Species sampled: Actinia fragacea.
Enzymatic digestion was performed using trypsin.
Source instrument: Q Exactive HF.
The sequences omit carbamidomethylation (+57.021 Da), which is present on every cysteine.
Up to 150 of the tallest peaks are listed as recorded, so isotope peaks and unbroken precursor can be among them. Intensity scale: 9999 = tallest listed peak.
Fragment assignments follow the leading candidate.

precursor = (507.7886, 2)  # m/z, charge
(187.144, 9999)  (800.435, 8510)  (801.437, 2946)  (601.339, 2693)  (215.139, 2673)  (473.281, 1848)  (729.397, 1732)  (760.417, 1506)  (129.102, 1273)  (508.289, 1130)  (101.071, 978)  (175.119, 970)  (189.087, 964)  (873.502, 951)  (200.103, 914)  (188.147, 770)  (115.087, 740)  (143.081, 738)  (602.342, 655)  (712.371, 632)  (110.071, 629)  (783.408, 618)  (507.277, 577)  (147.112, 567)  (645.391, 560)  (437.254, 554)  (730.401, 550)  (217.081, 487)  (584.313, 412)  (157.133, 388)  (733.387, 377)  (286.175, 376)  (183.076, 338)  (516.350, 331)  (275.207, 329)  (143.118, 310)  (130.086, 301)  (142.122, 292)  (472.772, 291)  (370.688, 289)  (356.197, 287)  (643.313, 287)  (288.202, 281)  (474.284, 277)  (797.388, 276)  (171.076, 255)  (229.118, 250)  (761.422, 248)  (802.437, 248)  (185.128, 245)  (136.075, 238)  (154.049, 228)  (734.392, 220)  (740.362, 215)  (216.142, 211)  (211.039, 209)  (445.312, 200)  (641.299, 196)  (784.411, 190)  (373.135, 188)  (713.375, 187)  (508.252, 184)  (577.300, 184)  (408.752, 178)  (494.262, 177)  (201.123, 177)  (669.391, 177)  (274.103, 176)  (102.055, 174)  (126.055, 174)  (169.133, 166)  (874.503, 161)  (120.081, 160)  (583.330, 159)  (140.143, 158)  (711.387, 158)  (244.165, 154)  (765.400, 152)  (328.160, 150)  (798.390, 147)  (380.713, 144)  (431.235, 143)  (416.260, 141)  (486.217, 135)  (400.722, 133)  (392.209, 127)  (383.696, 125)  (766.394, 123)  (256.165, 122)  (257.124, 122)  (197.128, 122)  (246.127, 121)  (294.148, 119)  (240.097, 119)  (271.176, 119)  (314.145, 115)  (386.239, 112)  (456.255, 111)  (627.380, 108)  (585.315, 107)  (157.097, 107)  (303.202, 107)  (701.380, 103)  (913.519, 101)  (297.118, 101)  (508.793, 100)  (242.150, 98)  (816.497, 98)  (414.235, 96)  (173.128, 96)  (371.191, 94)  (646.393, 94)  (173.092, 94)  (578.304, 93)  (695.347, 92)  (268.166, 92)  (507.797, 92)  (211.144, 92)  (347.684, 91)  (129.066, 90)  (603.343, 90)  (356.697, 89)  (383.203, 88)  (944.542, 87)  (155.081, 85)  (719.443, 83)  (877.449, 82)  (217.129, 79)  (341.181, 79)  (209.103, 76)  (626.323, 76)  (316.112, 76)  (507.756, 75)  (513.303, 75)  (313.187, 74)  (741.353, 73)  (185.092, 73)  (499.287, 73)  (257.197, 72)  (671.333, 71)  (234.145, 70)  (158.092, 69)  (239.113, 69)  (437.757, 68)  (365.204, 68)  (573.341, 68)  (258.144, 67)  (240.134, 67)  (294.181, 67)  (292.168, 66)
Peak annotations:
175.119,y1
288.202,y2
416.260,y3
473.281,y4
601.339,y5
729.397,y6
365.204,y6^2+
800.435,y7
400.722,y7^2+
913.519,y8
215.139,b2
286.175,b3
414.235,b4
158.092,y1-17
271.176,y2-17
456.255,y4-17
584.313,y5-17
712.371,y6-17
783.408,y7-17
392.209,y7-17^2+
197.128,b2-18
268.166,b3-18
187.144,a2
386.239,a4
157.133,internal IA-28
185.128,internal IA
200.103,internal AQ
242.150,internal QL
257.124,internal QQ
313.187,internal IAQ
314.145,internal QQG
328.160,internal AQQ
101.071,imm(Q)
188.147,a2 isotope
216.142,b2 isotope
474.284,y4 isotope
585.315,y5-17 isotope
602.342,y5 isotope
603.343,y5 2nd isotope
713.375,y6-17 isotope
730.401,y6 isotope
784.411,y7-17 isotope
801.437,y7 isotope
802.437,y7 2nd isotope
Candidate: TIAQQGQLR
Conf.: secure
Other possibilities: none
Mods: none; Monoisotopic mass: 1013.5618 Da; Precursor error: +0.8 ppm; Share of listed intensity explained: 63%; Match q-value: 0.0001; Source protein: Protein PRY1-like (LOC116300117, A0A6P8I867); Location: 175-183; Precursor neutral mass: 1013.563 Da; Residues the ladder does not order: none
Likely co-fragmented peptide: AALDEAGIKK (2+, m/z 508.29): b2 143.081, y1 147.112, b3 256.165, y2 275.207, b4 371.191, y4 445.312, y5 516.350, y6 645.391, y7 760.417, y8 873.502, y9 944.542